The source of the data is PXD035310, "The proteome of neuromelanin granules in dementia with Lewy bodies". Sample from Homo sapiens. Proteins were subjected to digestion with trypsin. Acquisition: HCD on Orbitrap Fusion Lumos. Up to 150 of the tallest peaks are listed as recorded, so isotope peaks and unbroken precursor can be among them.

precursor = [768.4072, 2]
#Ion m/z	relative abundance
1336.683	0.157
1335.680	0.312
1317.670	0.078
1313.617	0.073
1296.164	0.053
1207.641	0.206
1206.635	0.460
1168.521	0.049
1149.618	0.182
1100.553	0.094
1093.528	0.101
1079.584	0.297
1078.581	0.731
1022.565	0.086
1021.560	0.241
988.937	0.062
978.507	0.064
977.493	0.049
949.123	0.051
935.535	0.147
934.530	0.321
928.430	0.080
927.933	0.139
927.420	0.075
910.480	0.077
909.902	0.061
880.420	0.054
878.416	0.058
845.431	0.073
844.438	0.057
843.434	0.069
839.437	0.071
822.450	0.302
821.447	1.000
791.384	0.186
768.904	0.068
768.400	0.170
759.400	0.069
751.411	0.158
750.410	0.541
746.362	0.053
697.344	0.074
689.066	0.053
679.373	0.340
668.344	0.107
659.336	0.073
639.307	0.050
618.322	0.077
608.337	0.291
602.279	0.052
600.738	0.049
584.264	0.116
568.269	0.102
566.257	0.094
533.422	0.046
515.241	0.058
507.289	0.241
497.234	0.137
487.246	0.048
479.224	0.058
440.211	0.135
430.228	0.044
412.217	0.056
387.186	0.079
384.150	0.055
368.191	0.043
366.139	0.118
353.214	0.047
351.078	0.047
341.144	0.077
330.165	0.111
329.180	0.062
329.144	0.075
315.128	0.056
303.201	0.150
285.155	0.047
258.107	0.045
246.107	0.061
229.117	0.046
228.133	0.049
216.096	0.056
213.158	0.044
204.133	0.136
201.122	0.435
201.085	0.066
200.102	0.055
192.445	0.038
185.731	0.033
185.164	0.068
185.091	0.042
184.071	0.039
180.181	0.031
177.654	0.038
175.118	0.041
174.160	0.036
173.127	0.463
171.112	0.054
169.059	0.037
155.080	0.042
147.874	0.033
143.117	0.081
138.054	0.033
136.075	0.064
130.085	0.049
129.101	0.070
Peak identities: nothing assigned
Sequence: no reliable match